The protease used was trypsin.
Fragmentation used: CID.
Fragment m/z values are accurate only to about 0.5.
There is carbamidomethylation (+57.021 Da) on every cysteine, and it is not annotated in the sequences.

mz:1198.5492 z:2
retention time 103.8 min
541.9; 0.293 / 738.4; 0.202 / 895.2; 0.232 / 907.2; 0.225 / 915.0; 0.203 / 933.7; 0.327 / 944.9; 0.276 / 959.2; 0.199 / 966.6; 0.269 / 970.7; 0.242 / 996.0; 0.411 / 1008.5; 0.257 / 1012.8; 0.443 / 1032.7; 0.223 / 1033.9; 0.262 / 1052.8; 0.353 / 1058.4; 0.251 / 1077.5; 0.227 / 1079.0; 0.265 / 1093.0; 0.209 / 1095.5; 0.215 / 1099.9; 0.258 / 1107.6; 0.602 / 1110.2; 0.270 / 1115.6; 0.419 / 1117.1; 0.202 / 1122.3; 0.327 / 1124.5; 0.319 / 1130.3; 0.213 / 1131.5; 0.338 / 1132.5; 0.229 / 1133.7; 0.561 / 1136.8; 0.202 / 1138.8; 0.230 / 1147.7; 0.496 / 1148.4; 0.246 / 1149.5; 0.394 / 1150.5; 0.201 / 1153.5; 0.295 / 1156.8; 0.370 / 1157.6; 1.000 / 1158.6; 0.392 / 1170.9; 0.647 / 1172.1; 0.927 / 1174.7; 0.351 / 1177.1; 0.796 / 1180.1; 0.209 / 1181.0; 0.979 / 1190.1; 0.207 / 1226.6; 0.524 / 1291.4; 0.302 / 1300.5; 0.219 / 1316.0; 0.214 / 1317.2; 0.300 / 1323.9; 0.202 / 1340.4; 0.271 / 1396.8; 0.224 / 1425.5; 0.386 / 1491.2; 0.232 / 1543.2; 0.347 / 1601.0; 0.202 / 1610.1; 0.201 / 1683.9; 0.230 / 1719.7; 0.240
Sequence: VNDDDQLLQEMEDLTSFIDR (prob. 90%)
PTMs: none
Chemical formula: C100H158N26O40S
Monoisotopic mass: 2395.0849 Da
Mass error: -0.5 ppm
Share of listed intensity explained: 10%
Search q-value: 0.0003
Precursor neutral mass: 2395.084 Da
Stretches of unproven order: N2-E10, D13-L14, T15-R20
Peak identities:
y10	1226.6
y19++	1149.5
b10-NH3	1153.5
y8	966.6
y9-H2O	1077.5
y9	1095.5
y6	738.4